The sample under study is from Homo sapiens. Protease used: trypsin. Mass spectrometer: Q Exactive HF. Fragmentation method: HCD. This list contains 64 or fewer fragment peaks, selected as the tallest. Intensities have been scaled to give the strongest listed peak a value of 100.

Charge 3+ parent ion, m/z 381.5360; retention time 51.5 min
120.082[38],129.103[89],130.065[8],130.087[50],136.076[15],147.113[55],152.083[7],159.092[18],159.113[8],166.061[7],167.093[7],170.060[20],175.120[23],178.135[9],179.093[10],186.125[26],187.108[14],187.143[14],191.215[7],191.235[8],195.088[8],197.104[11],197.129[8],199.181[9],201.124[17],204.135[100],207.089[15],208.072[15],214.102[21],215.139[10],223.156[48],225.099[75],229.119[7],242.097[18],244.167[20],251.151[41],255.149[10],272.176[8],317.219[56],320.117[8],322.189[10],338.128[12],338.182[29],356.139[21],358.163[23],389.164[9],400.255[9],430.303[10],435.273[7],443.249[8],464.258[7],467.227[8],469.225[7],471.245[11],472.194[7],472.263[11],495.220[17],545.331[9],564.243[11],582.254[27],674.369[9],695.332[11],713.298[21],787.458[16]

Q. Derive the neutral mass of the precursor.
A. 1141.586 Da, found by subtracting 1.00728 from the m/z and multiplying the difference by 3.

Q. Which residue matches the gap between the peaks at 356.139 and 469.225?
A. With a residue mass of 113.084, leucine or isoleucine (L/I) matches the gap of 113.086.

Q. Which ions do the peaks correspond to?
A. y1 = 147.113; y2 = 204.135; y3 = 317.219; y3^2 = 159.113; y4 = 430.303; y5 = 545.331; y6 = 674.369; y7 = 787.458; b3 = 356.139; b4 = 469.225; b6 = 713.298; y1-H2O = 129.103; y1-NH3 = 130.087; y2-H2O = 186.125; y2-NH3 = 187.108; b3-H2O = 338.128; SHL internal = 338.182; LED internal = 358.163; SHLE internal = 467.227; LEDI internal = 471.245; HLED internal = 495.220

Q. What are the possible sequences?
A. MSHLEDILGK
Chance of being right: 0.99

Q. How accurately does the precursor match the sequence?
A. Error +5.3 ppm vs. calculated m/z 381.5340.

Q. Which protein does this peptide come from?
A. SUN domain-containing protein 1 (SUN1, O94901), residues 435 to 444.

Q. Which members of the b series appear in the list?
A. b3, b4 and b6.

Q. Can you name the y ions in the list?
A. y1, y2, y3, y4, y5, y6 and y7.